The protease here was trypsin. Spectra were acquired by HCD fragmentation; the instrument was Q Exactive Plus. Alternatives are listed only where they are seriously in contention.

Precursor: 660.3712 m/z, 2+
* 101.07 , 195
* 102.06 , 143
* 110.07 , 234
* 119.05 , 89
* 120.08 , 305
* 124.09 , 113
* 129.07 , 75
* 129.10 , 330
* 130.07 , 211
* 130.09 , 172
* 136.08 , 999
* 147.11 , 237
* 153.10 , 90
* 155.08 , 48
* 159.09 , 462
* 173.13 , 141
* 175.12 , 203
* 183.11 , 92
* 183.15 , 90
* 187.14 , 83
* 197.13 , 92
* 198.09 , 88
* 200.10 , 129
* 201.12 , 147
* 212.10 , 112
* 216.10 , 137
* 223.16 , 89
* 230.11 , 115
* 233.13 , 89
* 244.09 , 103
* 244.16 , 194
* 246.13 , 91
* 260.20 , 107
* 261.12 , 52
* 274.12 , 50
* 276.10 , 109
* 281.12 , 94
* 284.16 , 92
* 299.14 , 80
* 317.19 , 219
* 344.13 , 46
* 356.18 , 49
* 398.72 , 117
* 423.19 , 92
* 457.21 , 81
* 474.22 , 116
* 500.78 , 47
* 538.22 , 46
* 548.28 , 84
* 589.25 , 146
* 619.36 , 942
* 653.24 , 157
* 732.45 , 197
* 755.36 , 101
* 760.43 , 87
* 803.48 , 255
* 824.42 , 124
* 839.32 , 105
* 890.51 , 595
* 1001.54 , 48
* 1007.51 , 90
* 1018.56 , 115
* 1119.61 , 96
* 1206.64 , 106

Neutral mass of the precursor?
The value is 1318.728 Da, the product of (m/z − 1.00728) and 2.

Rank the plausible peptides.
{"ISTQSAIPYALR": "almost certain"}

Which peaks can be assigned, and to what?
y1 +R (175.12), y5 (619.36), y6 +I (732.45), y7 +A (803.48), y8 +S (890.51), y9 +Q (1018.56), y10 +T (1119.61), y11 +S (1206.64), b2 +IS (201.12), y9-NH3 (1001.54), y9-H2O 2+ (500.78), b2-H2O (183.11), b3-H2O (284.16), a2 (173.13), immonium Q (101.07), immonium Y (136.08)

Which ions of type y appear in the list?
y1, y5, y6, y7, y8, y9, y10 and y11.